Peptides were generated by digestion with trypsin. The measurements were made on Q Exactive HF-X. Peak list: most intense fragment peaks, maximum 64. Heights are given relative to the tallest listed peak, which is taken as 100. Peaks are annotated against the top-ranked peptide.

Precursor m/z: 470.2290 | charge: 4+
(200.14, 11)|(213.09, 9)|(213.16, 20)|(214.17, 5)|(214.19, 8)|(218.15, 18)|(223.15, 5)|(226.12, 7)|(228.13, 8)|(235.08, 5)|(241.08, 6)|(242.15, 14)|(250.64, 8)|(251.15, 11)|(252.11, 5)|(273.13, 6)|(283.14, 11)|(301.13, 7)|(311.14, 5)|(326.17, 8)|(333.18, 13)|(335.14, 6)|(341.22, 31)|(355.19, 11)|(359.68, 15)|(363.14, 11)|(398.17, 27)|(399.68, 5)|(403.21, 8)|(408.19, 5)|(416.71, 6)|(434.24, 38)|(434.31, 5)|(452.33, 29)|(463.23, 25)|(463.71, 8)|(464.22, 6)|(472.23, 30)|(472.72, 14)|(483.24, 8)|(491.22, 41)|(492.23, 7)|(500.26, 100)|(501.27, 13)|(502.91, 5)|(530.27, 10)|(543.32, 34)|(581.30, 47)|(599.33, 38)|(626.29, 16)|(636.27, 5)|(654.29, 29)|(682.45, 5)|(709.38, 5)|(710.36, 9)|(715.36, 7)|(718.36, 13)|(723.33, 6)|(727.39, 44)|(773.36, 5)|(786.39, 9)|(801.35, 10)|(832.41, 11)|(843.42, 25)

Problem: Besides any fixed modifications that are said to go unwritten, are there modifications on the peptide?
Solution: No modifications to list.

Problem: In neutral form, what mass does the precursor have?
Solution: The calculation (m/z − 1.00728) × 4 returns 1876.887 Da.

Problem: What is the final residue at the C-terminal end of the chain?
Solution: R, that is, arginine.

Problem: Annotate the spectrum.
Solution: y4 = 434.24, y5 +F = 581.30, y6 +H = 718.36, y6^2+ = 359.68, y7 +N = 832.41, y7^2+ = 416.71, y9^2+ +VQ = 530.27, y12^3+ +HYF = 502.91, b12^2+ = 773.36, y7-NH3^2+ = 408.19, y8-NH3^2+ = 472.23, b2-H2O = 241.08, b4-H2O = 491.22, b5-H2O = 654.29, b6-H2O = 801.35

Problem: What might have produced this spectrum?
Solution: {"EELHYFVQNHFTSAR": 0.99}

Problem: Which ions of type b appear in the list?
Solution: b12.

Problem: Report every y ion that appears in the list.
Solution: y4, y5, y6, y7, y9 and y12.

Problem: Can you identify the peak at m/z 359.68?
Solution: The ion y6^2+ accounts for m/z 359.68: the last 6 residues (HFTSAR), charge 2+.

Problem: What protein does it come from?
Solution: Cytochrome b-c1 complex subunit 2, mitochondrial (Uqcrc2, P32551), residues 202 to 216.